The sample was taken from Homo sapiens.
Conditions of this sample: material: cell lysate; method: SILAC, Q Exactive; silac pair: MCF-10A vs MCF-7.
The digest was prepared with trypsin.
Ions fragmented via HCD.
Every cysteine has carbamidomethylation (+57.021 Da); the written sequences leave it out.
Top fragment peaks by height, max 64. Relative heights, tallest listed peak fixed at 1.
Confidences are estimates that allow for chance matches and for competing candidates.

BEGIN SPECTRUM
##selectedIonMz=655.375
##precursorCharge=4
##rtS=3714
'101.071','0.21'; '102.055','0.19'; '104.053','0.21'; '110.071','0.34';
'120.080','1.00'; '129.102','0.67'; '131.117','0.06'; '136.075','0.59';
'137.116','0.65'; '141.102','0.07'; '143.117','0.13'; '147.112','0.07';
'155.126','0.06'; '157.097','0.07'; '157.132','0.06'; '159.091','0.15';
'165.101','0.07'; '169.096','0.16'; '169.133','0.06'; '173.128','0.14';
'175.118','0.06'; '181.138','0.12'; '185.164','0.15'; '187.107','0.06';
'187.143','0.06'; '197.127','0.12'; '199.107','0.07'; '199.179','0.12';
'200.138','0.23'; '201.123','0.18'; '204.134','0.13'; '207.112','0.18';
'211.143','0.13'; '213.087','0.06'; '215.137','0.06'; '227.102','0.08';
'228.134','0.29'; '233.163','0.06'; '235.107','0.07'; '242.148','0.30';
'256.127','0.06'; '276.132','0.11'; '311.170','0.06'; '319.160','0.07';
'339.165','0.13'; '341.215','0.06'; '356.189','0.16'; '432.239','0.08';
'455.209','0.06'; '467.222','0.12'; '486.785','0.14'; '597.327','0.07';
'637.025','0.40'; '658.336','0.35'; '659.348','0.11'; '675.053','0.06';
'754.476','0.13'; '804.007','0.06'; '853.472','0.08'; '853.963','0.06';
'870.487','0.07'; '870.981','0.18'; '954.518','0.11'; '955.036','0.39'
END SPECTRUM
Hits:
1. GALQNIIPASTGAAKAVGKVIPELN(deam)GK [0.90]
Mods: deamidation on N25
Chemical formula: C116H200N32O36
Calculated mass: 2617.4803 Da
Share of listed intensity explained: 38%
Cleavages seen: 10 of 26
Organism: Homo sapiens
Matched peaks: 101.07 = a2, 102.06 = Imm-E, 129.10 = y1-H2O, 147.11 = y1, 187.11 = y2-NH3, 204.13 = y2, 228.13 = internal AVG, 242.15 = b3, 256.13 = internal PAS, 319.16 = y3, 341.22 = internal NII, 356.19 = internal LQN, 432.24 = y4, 455.21 = internal PELN(deam), 467.22 = b5-NH3, 597.33 = b6, 637.03 = y20^3+, 658.34 = y6, 853.47 = y8-NH3, 870.49 = y8, 870.98 = y18^2+, 955.04 = y20^2+